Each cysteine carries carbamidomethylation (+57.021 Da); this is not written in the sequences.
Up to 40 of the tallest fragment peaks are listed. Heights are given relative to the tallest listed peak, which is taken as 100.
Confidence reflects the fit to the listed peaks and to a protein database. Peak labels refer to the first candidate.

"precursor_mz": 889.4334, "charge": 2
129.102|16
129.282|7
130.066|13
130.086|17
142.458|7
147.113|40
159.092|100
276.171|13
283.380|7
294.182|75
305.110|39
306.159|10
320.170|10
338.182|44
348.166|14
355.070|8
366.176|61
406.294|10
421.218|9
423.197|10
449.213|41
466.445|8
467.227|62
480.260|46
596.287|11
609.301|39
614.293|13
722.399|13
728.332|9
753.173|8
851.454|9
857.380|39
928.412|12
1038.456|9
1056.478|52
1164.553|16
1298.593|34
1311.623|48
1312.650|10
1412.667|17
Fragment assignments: y1 (147.11), y2 (294.18), y3 (480.26), y4 (609.30), y5 (722.40), y9 (1164.55), y10 (1311.62), y11 (1412.67), b3 (366.18), b4 (467.23), b5 (614.29), b6 (728.33), b7 (857.38), b8 (928.41), b9 (1056.48), b11 (1298.59), y1-H2O (129.10), y1-NH3 (130.09), y2-H2O (276.17), b3-H2O (348.17), b4-H2O (449.21), b5-H2O (596.29), b9-H2O (1038.46), a3 (338.18), W immonium (159.09)
Possible identities:
1) [+27.9949]-LSHTFNEAQIEWFK	leaning
2) LS[+27.9949]HTFNEAQIEWFK	doubtful
Neutral mass: 1776.852 Da

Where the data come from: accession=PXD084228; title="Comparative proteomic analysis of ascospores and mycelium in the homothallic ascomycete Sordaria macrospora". The sample was obtained from Sordaria macrospora. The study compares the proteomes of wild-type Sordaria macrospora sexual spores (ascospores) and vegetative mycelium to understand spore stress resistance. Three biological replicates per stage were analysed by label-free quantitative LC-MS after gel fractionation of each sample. Protease for the digest: trypsin. Precursors were fragmented using HCD; instrument: Q Exactive HF.